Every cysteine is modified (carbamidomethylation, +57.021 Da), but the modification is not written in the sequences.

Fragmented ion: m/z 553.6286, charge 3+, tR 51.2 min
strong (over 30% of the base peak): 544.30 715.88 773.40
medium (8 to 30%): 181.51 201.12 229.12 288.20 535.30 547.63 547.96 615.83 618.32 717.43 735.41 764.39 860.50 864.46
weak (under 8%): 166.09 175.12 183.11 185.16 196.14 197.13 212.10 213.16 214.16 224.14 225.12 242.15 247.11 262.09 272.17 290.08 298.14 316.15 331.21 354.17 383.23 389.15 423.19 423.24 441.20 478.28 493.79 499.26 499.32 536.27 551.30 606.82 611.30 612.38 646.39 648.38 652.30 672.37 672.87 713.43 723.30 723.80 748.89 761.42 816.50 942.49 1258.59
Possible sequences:
1. IDSLEDRLVSNELR: 99%
Modifications: none
Molecular formula: C69H119N21O26
Calculated mass: 1657.8635 Da
Precursor error: +0.3 ppm
Cleavages seen: 10 of 13
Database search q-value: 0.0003
From protein: Dynein regulatory complex subunit 3 (DRC3, A8IVX2)
Residues: 464-477
Neutral mass: 1657.864 Da
Order not fixed by the main ion series: R7-L8, S10-E12
Assigned peaks: y1 (175.12), int. LV-CO (185.16), a2 (201.12), int. LV (213.16), b2 (229.12), y2 (288.20), b3-H2O (298.14), b3 (316.15), y8++ (493.79), p-H2O+++ (547.63), p-H2O+++ isotope (547.96), y9++ (551.30), y10-H2O++ (606.82), y10++ (615.83), y5 (618.32), y11++ (672.37), y11++ isotope (672.87), y12++ (715.88), y13-H2O++ (764.39), y13++ (773.40), b8 (942.49)

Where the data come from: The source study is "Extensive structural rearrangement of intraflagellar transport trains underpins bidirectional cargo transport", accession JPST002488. The analysed material came from Chlamydomonas reinhardtii. Conditions of this sample: strain: CC-4422 (dhc1b-3, mt+); genotype: dhc1b-3 temperature-sensitive dynein-2 heavy chain mutant; material: cilia; treatment: 34 °C for 10 hours, in situ DSSO cross-linking; medium: Tris-acetate-phosphate (TAP); extract: DSSO cross-linked peptides, size exclusion chromatography fraction; fraction: SEC B12. The digest was prepared with trypsin. The data come from Orbitrap Eclipse.